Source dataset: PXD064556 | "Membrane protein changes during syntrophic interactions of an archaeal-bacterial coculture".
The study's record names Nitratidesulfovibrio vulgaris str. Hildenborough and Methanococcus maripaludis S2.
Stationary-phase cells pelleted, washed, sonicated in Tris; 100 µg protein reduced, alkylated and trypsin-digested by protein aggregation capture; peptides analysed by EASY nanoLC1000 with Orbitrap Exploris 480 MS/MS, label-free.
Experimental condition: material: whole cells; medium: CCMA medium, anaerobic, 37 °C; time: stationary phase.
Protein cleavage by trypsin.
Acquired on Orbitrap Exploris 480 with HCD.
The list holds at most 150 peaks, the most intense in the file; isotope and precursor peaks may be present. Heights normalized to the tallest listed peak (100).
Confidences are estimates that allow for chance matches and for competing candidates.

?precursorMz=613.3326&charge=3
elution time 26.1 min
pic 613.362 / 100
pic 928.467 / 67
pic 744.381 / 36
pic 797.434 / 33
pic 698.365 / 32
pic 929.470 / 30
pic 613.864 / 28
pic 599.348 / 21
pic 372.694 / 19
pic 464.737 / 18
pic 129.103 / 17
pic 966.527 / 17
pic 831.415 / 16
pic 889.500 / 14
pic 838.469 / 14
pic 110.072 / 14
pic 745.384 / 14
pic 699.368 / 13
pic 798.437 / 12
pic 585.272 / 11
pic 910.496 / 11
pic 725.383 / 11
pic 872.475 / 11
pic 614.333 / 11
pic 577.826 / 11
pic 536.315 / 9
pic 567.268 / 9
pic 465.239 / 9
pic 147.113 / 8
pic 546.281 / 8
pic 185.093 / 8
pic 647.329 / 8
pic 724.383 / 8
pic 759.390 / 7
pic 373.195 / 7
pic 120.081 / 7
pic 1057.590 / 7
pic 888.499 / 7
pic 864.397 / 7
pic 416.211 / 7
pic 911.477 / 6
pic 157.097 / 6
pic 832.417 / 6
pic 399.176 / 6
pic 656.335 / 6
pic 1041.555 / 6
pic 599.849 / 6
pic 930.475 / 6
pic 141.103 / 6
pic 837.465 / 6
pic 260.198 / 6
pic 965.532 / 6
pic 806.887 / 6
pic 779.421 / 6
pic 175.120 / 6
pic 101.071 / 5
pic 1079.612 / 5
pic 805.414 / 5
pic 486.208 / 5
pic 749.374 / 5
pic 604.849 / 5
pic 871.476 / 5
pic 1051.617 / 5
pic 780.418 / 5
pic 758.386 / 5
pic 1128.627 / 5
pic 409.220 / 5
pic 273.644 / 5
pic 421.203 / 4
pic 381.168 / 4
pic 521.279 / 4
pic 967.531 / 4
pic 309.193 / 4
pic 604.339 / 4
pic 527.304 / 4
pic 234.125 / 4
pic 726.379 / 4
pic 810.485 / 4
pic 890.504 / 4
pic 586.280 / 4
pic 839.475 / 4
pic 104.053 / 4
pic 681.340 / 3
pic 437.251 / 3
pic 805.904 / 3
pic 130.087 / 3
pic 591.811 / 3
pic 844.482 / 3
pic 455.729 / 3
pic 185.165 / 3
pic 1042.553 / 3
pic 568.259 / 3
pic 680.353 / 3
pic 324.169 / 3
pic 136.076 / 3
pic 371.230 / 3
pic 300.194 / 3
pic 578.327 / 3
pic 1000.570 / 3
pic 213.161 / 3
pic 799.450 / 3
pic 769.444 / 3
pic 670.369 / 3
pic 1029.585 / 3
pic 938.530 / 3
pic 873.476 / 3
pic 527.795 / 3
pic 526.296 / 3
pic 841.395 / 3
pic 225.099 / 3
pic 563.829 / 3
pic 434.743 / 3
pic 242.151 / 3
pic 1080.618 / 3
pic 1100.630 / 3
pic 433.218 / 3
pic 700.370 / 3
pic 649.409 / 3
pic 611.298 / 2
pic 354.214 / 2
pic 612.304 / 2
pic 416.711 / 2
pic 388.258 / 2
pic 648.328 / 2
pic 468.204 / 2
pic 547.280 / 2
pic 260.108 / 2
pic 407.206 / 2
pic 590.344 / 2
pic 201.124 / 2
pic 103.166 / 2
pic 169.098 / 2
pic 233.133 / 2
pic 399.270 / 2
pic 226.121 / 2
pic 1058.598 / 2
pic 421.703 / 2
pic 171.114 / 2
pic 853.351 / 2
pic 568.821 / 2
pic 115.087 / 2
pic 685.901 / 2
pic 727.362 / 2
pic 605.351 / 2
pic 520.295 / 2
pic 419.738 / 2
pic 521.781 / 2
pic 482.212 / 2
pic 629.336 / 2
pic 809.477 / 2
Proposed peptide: NFHSVLVLPSPTHYAR [99%]
PTMs: none | Chemical formula: C85H128N24O22 | Theoretical neutral mass: 1836.9635 Da | Mass error: +6.8 ppm | Explained intensity: 46% | Bond coverage: 12 of 15 | Source protein: IMP cyclohydrolase, putative (DVU_3235, Q726C1) | Position in protein: 140-155 | Organism: Nitratidesulfovibrio vulgaris | Measured neutral mass: 1836.976 Da
Ions assigned:
110.07,imm H
120.08,imm F
136.08,imm Y
157.10,internal PS-CO
175.12,y(1)
185.09,internal PS
185.17,internal VL-CO
213.16,internal VL
225.10,internal HS
234.13,a(2)
273.64,y(4)++
300.19,internal SVL
324.17,y(5)++
372.69,y(6)++
373.20,y(6)++ isotope
381.17,b(3)-H2O
399.18,b(3)
407.21,y(7)-H2O++
409.22,y(3)
416.21,y(7)++
416.71,y(7)++ isotope
437.25,internal HSVL
455.73,y(8)-H2O++
464.74,y(8)++
465.24,y(8)++ isotope
468.20,b(4)-H2O
486.21,b(4)
521.28,y(9)++
521.78,y(9)++ isotope
526.30,y(14)+++
546.28,y(4)
547.28,y(4) isotope
567.27,b(5)-H2O
568.26,b(5)-NH3
647.33,y(5)
648.33,y(5) isotope
670.37,a(6)
680.35,b(6)-H2O
681.34,b(6)-NH3
698.37,b(6)
699.37,b(6) isotope
700.37,b(6) 2nd isotope
727.36,y(6)-NH3
744.38,y(6)
745.38,y(6) isotope
779.42,b(7)-H2O
780.42,b(7)-H2O isotope
797.43,b(7)
798.44,b(7) isotope
831.42,y(7)
832.42,y(7) isotope
928.47,y(8)
929.47,y(8) isotope
930.48,y(8) 2nd isotope
1041.56,y(9)
1042.55,y(9) isotope